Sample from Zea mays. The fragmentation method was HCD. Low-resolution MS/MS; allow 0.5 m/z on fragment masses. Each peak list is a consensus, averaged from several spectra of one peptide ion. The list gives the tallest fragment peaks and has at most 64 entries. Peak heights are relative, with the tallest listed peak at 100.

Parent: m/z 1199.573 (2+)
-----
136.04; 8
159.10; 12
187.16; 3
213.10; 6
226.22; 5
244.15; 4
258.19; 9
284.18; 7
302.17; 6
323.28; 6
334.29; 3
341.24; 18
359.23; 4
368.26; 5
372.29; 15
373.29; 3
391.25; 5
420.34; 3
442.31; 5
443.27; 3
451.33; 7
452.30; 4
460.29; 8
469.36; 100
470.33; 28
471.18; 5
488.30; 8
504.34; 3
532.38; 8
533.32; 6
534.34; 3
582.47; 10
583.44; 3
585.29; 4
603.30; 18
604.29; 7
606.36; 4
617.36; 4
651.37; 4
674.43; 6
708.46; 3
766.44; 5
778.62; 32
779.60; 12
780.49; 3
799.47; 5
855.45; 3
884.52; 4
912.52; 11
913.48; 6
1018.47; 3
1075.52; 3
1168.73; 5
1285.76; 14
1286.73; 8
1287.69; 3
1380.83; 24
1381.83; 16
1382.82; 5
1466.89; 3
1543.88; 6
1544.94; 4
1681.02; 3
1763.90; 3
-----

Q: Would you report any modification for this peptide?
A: None to report.

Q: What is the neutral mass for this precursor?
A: 2397.131 Da, i.e. (m/z − 1.00728) × 2.

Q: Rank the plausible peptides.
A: ETAWFGYYPDGAFDPVLPPQK - 99%

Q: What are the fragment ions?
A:
372.29 → y3
469.36 → y4
582.47 → y5
778.62 → y7
1168.73 → y11
1380.83 → y13
1543.88 → y14
1763.90 → y16
302.17 → b3
488.30 → b4
855.45 → b7
1018.47 → b8
258.19 → y2-NH3
451.33 → y4-H2O
213.10 → b2-H2O
284.18 → b3-H2O
617.36 → b5-H2O
674.43 → b6-H2O
460.29 → a4
136.04 → immonium Y
159.10 → immonium W
373.29 → y3 iso1
583.44 → y5 iso1
779.60 → y7 iso1
1381.83 → y13 iso1
1544.94 → y14 iso1

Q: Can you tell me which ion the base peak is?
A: Assignment for m/z 469.36: y4, i.e. the last 4 residues (PPQK), charge 1+.

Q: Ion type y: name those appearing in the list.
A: y3, y4, y5, y7, y11, y13, y14 and y16.

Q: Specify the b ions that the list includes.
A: b3, b4, b7 and b8.